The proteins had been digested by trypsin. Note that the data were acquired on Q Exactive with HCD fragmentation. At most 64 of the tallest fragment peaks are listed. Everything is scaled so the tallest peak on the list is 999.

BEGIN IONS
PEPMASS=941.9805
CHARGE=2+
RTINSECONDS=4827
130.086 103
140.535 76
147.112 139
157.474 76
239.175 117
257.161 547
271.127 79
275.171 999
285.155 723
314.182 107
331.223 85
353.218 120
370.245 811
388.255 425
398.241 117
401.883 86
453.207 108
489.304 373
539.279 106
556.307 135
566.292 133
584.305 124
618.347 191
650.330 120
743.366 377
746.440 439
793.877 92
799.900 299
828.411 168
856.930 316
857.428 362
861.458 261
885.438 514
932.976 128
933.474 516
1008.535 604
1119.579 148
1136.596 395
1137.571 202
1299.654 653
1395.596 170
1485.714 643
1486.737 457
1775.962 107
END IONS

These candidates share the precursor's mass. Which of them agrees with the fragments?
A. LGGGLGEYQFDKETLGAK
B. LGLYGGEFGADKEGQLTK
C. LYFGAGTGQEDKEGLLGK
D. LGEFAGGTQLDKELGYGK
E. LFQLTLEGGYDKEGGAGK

Select A (LGGGLGEYQFDKETLGAK). Ion types: b and y; matched: 20 for A, 4 for B, 2 for C, 3 for D and 3 for E.

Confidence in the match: 0.99
Explained peaks: 275.171 = y3, 370.245 = y4-H2O, 285.155 = b4, 1299.654 = y11, 1485.714 = y13, 1008.535 = y9, 257.161 = y3-H2O, 933.474 = precursor-NH3^2, 885.438 = y17^2, 746.440 = y7, 388.255 = y4, 1136.596 = y10, 743.366 = y13^2, 489.304 = y5, 857.428 = b9-H2O, 856.930 = y16^2, 799.900 = y14^2, 861.458 = y8, 618.347 = y6, 828.411 = y15^2, 1119.579 = y10-NH3, 147.112 = y1, 556.307 = a7, 566.292 = b7-H2O, 932.976 = precursor-H2O^2, 584.305 = b7, 650.330 = y11^2, 398.241 = b5, 130.086 = y1-NH3